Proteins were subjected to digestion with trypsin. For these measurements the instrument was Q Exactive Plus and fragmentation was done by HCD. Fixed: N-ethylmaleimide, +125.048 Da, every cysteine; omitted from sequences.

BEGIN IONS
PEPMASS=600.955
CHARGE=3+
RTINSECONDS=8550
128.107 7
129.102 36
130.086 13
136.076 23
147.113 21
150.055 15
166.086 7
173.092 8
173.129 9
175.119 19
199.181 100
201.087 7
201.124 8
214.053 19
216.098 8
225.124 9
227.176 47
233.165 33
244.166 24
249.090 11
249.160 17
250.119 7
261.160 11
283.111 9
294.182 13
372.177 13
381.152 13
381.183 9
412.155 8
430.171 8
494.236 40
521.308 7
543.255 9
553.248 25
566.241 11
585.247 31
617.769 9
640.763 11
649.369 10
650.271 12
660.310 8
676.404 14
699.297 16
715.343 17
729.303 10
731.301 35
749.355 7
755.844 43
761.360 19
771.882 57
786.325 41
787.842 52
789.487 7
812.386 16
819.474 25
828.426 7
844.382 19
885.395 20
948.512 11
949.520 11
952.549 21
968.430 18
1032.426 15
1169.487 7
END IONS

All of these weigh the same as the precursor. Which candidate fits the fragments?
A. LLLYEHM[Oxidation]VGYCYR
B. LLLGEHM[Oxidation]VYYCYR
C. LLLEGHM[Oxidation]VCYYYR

Candidate A, LLLYEHM[Oxidation]VGYCYR. Looking at matched b and y ions, we get 12 for A, 7 for B and 5 for C.

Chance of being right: 99%
Peak assignments:
175.119: y1
566.241: y3
729.303: y4
786.325: y5
885.395: y6
1032.426: y7
1169.487: y8
585.247: y8(2+)
731.301: y10(2+)
787.842: y11(2+)
844.382: y12(2+)
227.176: b2
968.430: y7-CH4SO
553.248: y8-CH4SO(2+)
640.763: y9-H2O(2+)
699.297: y10-CH4SO(2+)
755.844: y11-CH4SO(2+)
812.386: y12-CH4SO(2+)
199.181: a2
430.171: YEH internal
543.255: LYEH internal
136.076: imm Y
Probably mixed in: HQDLPSTAEGLQQVFK/3 at m/z 599.98, with y1 147.113, y2 294.182, b3 381.152, b4 494.236, y4 521.308, y5 649.369, y7 819.474, y8 948.512